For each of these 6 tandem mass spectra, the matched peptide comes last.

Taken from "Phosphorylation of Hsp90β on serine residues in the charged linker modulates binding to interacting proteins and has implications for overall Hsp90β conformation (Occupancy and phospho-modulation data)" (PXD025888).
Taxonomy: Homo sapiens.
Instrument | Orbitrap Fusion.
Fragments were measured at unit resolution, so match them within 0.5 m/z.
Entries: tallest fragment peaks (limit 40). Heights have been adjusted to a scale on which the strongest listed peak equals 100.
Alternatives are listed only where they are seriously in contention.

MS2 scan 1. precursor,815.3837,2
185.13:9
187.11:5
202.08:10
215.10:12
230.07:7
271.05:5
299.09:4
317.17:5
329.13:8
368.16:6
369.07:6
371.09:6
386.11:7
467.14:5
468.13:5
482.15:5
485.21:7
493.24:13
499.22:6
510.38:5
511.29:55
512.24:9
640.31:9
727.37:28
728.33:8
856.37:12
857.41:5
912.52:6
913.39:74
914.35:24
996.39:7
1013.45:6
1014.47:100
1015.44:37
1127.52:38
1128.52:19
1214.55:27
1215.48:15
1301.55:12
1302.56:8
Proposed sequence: VDNSSLTGESEPQTR(+10), 99%
Elemental formula: C58[13C]6H106N16[15N]4O29; Calculated mass: 1628.7517 Da; Share of listed intensity explained: 85%; Backbone bonds with an ion: 11 of 14
Assignments: y1 (185.13), a2 (187.11), b2 (215.10), b3 (329.13), b5-H2O (485.21), y4-H2O (493.24), y4 (511.29), y4 M+1 (512.24), y5 (640.31), y6 (727.37), y6 M+1 (728.33), y7 (856.37), y7 M+1 (857.41), y8 (913.39), y8 M+1 (914.35), y9-H2O (996.39), y9 (1014.47), y9 M+1 (1015.44), y10 (1127.52), y10 M+1 (1128.52), y11 (1214.55), y11 M+1 (1215.48), y12 (1301.55), y12 M+1 (1302.56)

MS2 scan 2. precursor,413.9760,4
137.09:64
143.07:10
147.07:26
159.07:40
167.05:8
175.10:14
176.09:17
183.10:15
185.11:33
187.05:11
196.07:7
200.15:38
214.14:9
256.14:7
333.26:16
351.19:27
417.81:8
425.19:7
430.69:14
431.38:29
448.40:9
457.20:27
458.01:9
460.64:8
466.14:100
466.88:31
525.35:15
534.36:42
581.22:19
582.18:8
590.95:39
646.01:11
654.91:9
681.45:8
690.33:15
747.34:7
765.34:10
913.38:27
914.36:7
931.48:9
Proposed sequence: SSVAQIK(+8)PSSGHDR(+10)R(+10), 99%
Elemental formula: C48[13C]18H113N15[15N]10O23; Calculated mass: 1651.8749 Da; Share of listed intensity explained: 56%; Backbone bonds with an ion: 11 of 14
Assignments: a2 (147.07), y1-H2O (167.05), b2 (175.10), y2 2+ (176.09), y1 (185.11), b3-H2O (256.14), y2-H2O (333.26), y2 (351.19), y7 2+ (417.81), y8-H2O 2+ (457.20), y12 3+ (460.64), y3 (466.14), y9 2+ (534.36), y10 2+ (590.95), y11-H2O 2+ (646.01), y11 2+ (654.91), y12-H2O 2+ (681.45), y12 2+ (690.33), y6 (747.34), y8-H2O (913.38), y8 (931.48)

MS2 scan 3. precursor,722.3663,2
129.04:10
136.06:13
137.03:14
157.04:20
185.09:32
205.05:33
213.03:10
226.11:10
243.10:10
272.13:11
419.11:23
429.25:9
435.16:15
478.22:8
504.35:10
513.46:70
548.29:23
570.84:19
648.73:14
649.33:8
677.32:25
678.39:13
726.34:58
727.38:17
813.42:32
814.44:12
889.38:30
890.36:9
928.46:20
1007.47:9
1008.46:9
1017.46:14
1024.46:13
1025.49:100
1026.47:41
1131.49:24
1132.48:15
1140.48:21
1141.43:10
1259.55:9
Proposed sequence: FGVDPDK(+8)ELSYR(+10), 99%
Elemental formula: C52[13C]12H96N10[15N]6O21; Calculated mass: 1442.7161 Da; Share of listed intensity explained: 65%; Backbone bonds with an ion: 10 of 11
Assignments: imm Y (136.06), y1 (185.09), b2 (205.05), b4 (419.11), y3 (435.16), y8-H2O 2+ (504.35), y8 2+ (513.46), y4 (548.29), y9 2+ (570.84), y11 2+ (648.73), y5 (677.32), y5 M+1 (678.39), y6 (813.42), y6 M+1 (814.44), y7 (928.46), y8-H2O (1007.47), y8 (1025.49), y8 M+1 (1026.47), y9 (1140.48), y9 M+1 (1141.43), b11 (1259.55)

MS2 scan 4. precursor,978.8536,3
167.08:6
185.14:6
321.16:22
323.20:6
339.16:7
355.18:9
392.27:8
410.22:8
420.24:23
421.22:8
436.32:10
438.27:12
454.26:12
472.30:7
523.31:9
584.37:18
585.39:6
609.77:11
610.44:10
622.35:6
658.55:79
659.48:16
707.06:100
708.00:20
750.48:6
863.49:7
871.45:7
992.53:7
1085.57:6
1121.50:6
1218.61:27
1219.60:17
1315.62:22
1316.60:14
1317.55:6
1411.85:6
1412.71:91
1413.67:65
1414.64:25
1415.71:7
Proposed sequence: AVTTVTQSTPVPGPSVPPPEELQVSPGPR(+10), 99%
Elemental formula: C123[13C]6H210N30[15N]4O43; Calculated mass: 2933.5374 Da; Share of listed intensity explained: 76%; Backbone bonds with an ion: 14 of 28
Assignments: y1-H2O (167.08), y1 (185.14), y3-H2O (321.16), y3 (339.16), b4-H2O (355.18), y4 (436.32), b5-H2O (454.26), b5 (472.30), y5 (523.31), y11 2+ (609.77), y6 (622.35), y12 2+ (658.55), y13 2+ (707.06), y7 (750.48), y8 (863.49), b9-H2O (871.45), y9 (992.53), b11 (1085.57), y10 (1121.50), y11 (1218.61), y11 M+1 (1219.60), y12 (1315.62), y12 M+1 (1316.60), y13 (1412.71), y13 M+1 (1413.67)

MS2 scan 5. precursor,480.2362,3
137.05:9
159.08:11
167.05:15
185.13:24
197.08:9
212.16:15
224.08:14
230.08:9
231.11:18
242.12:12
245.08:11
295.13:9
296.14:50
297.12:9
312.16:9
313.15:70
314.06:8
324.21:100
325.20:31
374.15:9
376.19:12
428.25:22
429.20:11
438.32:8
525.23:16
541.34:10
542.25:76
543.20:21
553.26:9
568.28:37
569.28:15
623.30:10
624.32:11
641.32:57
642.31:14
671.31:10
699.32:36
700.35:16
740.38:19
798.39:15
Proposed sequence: HWPFMVVNDAGR(+10), 99%
Elemental formula: C59[13C]6H93N15[15N]4O16S; Calculated mass: 1437.6851 Da; Share of listed intensity explained: 76%; Backbone bonds with an ion: 9 of 11
Assignments: imm W (159.08), y1 (185.13), y2 (242.12), y3-H2O (295.13), a2 (296.14), y6-H2O 2+ (312.16), y3 (313.15), b2 (324.21), y4 (428.25), y5-NH3 (525.23), y5 (542.25), y5 M+1 (543.20), b4 (568.28), b4 M+1 (569.28), y6-H2O (623.30), y6-NH3 (624.32), y6 (641.32), y6 M+1 (642.31), a5 (671.31), b5 (699.32), b5 M+1 (700.35), y7 (740.38), b6 (798.39)

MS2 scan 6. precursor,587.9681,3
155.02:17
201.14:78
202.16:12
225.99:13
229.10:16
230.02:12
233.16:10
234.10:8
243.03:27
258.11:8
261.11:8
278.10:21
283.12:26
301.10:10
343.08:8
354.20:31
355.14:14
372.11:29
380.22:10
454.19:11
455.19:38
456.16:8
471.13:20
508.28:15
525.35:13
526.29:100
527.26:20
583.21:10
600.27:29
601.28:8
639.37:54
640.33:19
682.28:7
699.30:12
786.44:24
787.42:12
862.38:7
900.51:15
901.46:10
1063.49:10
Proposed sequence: DINQEVYNFLATAGAK(+8), 99%
Elemental formula: C72[13C]6H120N18[15N]2O26; Calculated mass: 1760.8825 Da; Share of listed intensity explained: 77%; Backbone bonds with an ion: 14 of 15
Assignments: y1 (155.02), a2 (201.14), y2 (225.99), b2 (229.10), y3 (283.12), b3 (343.08), y4 (354.20), b4-NH3 (454.19), y5 (455.19), y5 M+1 (456.16), b4 (471.13), y6-H2O (508.28), y6 (526.29), y6 M+1 (527.26), b5-NH3 (583.21), b5 (600.27), b5 M+1 (601.28), y7 (639.37), y7 M+1 (640.33), b6-NH3 (682.28), b6 (699.30), y8 (786.44), y8 M+1 (787.42), b7 (862.38), y9 (900.51), y9 M+1 (901.46), y10 (1063.49)